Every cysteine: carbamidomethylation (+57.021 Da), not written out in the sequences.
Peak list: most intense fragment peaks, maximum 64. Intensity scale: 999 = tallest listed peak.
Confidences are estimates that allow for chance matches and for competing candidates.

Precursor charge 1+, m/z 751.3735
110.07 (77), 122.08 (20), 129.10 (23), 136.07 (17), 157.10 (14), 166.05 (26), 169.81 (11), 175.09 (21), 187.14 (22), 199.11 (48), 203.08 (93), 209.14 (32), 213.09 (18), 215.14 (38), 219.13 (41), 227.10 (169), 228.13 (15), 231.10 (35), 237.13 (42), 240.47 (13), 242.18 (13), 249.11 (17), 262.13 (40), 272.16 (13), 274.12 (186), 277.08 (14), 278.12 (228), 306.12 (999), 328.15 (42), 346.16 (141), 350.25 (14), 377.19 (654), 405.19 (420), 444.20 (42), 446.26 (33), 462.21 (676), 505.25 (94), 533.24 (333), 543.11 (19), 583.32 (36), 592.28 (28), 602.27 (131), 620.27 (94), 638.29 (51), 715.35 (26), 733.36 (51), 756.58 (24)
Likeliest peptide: [Gln->pyro-Glu]-QGHVGASL - very strong
PTMs: cyclisation to pyroglutamate on the N-terminus | Calculated mass: 750.3661 Da | Precursor error: +0.2 ppm | Bonds covered: 6 of 7 | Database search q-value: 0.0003 | Protein: Proteasome subunit beta type-10 (PSMB10, P40306) | Position in protein: 130-137 | Neutral mass: 750.366 Da | Residues the ladder does not order: Q1-G2
Assignments:
| m/z | ion |
|---|---|
| 219.13 | y2 |
| 446.26 | y5 |
| 583.32 | y6 |
| 306.12 | b3 |
| 405.19 | b4 |
| 462.21 | b5 |
| 533.24 | b6 |
| 620.27 | b7 |
| 272.16 | y3-H2O |
| 444.20 | b5-H2O |
| 602.27 | b7-H2O |
| 278.12 | a3 |
| 377.19 | a4 |
| 505.25 | a6 |
| 592.28 | a7 |
| 733.36 | p-H2O |
| 129.10 | int VG-CO |
| 157.10 | int VG |
| 209.14 | int HV-CO |
| 228.13 | int VGA |
| 237.13 | int HV |
| 110.07 | Imm-H |

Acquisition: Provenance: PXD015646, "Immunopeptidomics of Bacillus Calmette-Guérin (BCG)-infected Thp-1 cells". Sample conditions: organism: Homo sapiens infected with Mycobacterium bovis BCG; strain: THP-1; material: macrophage-like cells (PMA-differentiated); treatment: infection with BCG-GFP; extract: HLA class I-bound peptides (W6/32 immunoprecipitation); fraction: pooled odd HPLC fractions. Measurement was carried out with no protease digestion. Source instrument: Orbitrap Fusion Lumos.